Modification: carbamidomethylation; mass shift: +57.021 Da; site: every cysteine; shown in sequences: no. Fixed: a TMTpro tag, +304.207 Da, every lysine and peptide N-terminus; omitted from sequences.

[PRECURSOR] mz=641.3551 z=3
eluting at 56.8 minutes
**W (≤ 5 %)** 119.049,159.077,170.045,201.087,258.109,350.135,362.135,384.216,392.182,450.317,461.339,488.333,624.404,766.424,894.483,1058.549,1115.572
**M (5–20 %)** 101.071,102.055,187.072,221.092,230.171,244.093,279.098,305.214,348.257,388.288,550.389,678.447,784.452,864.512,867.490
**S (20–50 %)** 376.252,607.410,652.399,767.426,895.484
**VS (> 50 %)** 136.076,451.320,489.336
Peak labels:
m/z 136.08: immonium Y
m/z 451.32: y1
m/z 489.34: b2
m/z 895.48: b5
m/z 767.43: b4
m/z 376.25: b1
m/z 607.41: y3
m/z 652.40: b3
m/z 678.45: y4
m/z 550.39: y2
m/z 305.21: tag ion
m/z 279.10: internal YD
m/z 187.07: internal GE
m/z 244.09: internal DQ
m/z 102.06: immonium E
m/z 221.09: internal YG
m/z 101.07: immonium Q
m/z 867.49: a5
m/z 348.26: a1
m/z 864.51: y6
m/z 624.40: a3
m/z 258.11: internal GEA
m/z 350.14: internal YGE
m/z 461.34: a2
m/z 1058.55: b6
m/z 159.08: internal GE-CO
m/z 392.18: internal LYD
m/z 1115.57: b7
m/z 201.09: internal EA
Candidate: ALYDQYGEAGVK (confident)
Modifications: only the fixed ones
Chemical formula: C75[13C]14H138N16[15N]4O26
Calculated monoisotopic mass: 1921.0442 Da
Backbone bonds with an ion: 11 of 11
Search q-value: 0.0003
Precursor neutral mass: 1921.043 Da

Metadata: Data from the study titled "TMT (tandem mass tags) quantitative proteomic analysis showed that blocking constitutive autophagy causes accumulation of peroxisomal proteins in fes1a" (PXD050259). This one is from Arabidopsis thaliana. Recorded for this sample: material: seedlings; medium: MS solid medium. The proteins underwent trypsin digestion. Instrument: Q Exactive HF, HCD.